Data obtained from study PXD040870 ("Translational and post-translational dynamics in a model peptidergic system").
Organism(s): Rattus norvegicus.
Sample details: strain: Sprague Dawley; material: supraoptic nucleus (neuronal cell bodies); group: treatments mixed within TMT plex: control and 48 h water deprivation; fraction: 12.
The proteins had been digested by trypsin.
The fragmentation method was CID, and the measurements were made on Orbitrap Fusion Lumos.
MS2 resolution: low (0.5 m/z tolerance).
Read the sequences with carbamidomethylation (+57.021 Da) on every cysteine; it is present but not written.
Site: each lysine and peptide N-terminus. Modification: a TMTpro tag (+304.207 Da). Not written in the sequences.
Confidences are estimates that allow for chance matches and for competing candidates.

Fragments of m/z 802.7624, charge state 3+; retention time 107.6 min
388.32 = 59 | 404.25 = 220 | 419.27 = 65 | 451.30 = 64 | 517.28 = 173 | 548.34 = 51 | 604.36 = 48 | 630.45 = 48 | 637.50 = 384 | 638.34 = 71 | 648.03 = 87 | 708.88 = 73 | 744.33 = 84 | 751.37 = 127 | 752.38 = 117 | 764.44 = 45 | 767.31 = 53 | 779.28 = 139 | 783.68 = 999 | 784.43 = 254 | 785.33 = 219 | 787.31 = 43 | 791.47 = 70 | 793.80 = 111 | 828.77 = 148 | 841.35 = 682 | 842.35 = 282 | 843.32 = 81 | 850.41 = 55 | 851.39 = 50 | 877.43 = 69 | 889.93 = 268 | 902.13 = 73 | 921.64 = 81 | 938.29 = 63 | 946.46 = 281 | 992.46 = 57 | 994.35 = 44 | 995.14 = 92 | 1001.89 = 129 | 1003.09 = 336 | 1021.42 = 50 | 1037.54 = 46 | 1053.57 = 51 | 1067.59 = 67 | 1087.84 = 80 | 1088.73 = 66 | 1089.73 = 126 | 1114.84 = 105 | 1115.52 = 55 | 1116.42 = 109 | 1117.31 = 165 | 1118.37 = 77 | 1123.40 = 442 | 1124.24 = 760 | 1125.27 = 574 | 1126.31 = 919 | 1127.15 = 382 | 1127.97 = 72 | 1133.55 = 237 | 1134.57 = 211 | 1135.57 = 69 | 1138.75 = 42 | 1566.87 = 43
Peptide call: NFCDKPWVFAQMVR
Match confidence: high
Modifications: only the fixed ones
Calculated mass: 2405.2634 Da
Bonds covered: 7 of 13
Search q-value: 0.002
From protein: Synapsin-1 (Syn1, P09951)
Residues: 221-234
Protein's organism: Rattus norvegicus
Specificity: one end was not made by the enzyme
Residues whose order the peaks leave open: F2-D4, P6-W7, A10-Q11, M12-R14
Peak annotations: 604.36: y5; 751.37: y6; 850.41: y7; 1133.55: y9; 783.68: y10++; 994.35: y13++; 419.27: b1; 841.35: b4; 637.50: b5++; 779.28: b7++; 828.77: b8++; 902.13: b9++; 1001.89: b11++; 388.32: y3-NH3; 548.34: b2-H2O; 992.46: b11-H2O++; 1116.42: b13++ or y9-NH3; 842.35: b4 iso1; 1134.57: y9 iso1